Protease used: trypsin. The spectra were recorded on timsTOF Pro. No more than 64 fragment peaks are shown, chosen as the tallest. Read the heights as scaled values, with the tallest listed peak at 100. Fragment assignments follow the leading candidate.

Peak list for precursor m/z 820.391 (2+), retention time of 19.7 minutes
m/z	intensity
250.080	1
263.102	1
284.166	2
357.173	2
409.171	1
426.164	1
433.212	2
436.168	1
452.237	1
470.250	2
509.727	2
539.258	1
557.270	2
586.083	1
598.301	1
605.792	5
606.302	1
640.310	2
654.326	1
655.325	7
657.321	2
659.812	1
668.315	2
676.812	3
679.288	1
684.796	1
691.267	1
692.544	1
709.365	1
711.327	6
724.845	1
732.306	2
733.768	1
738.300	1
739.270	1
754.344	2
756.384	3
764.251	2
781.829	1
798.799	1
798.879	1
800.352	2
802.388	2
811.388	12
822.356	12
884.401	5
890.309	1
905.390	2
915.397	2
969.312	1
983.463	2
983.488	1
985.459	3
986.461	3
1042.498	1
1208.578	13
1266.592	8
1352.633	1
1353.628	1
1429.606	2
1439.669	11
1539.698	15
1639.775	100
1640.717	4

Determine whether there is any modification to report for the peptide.
No, none.

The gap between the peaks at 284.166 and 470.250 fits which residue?
Subtraction gives 186.084, which matches the residue mass of tryptophan (W) (186.079).

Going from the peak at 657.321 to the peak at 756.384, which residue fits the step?
Delta = 99.063; match: valine (V) (residue mass 99.068).

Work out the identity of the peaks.
284.166: y2 +HK | 470.250: y3 +W | 598.301: y4 +Q | 655.325: y5 +G | 884.401: y7 +ND | 983.463: y8 +V | 1208.578: y10 +PQ | 1352.633: y12 +SG | 676.812: y12^2 | 1439.669: y13 +S | 657.321: b7 | 756.384: b8 +V | 985.459: b10 +ND | 1042.498: b11 +G | 452.237: y3-18 | 668.315: y12-17^2 | 711.327: y13-18^2 | 357.173: b4-18 | 811.388: precursor-18^2 | 1639.775: precursor | 1353.628: y12 13C

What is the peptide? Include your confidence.
  VTSSGPQVNDGQWHK, 99%